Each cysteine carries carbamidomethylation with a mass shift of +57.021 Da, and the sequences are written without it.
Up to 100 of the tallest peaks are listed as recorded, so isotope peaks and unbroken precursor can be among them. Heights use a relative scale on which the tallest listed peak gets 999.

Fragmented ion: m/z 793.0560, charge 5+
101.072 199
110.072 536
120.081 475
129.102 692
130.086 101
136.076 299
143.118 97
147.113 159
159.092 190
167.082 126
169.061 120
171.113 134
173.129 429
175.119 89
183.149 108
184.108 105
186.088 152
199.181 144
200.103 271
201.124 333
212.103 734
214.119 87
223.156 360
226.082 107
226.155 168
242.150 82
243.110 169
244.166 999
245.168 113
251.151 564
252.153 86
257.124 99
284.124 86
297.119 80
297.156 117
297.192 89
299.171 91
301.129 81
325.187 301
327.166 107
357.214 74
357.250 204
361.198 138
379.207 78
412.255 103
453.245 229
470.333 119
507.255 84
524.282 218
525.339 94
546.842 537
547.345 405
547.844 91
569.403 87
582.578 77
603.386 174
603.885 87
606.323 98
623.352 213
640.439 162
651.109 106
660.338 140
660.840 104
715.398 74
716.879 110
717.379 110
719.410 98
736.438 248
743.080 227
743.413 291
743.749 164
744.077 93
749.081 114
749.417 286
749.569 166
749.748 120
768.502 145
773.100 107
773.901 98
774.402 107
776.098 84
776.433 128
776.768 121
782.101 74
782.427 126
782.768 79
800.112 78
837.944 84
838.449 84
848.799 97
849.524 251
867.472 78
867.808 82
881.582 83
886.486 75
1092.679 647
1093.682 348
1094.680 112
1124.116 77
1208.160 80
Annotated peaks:
y1	147.113
y2	244.166
y3	357.250
y4	470.333
y5	569.403
y6	640.439
y7	768.502
y8	881.582
y10	1092.679
y10++	546.842
y11++	603.386
b2	251.151
b3	379.207
b11++	660.338
b12++	716.879
b13++	773.901
b14++	837.944
b19+++	715.398
b20+++	749.081
b21+++	782.101
b22++	1208.160
b24+++	867.472
y1-H2O	129.102
y1-NH3	130.086
y2-H2O	226.155
b3-H2O	361.198
a2	223.156
int GGV	214.119
int QGG	243.110
int AQG	257.124
int VAQ	299.171
int LPN	325.187
int LSGV	357.214
int IQAV	412.255
int PNIQ	453.245
int PNIQA	524.282
int PNIQAV	623.352
Imm-Q	101.072
Imm-H	110.072
y2 13C	245.168
b2 13C	252.153
y10++ 13C	547.345
y10++ 13C2	547.844
y11++ 13C	603.885
b11++ 13C	660.840
b12++ 13C	717.379
b20+++ 13C	749.417
b20+++ 13C2	749.748
b13++ 13C	774.402
b14++ 13C	838.449
b24+++ 13C	867.808
y10 13C	1093.682
y10 13C2	1094.680
Peptide call: HLQLAIRNDEELNKLLSGVTVAQGGVLPNIQAVLLPK 0.99
PTMs: none; Formula: C177H302N50O52; Monoisotopic mass: 3960.2524 Da; Error: -2.2 ppm; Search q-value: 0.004; Precursor neutral mass: 3960.244 Da; Order not fixed by the main ion series: H1-L2, L4-E11, L15-V19, Q23-G24, G25-V26, P28-N29

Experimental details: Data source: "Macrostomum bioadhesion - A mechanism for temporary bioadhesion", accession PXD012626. Material from Macrostomum lignano was analysed. Recorded for this sample: strain: DV1. Peptides were produced with trypsin as the protease. Measured on Q Exactive (HCD).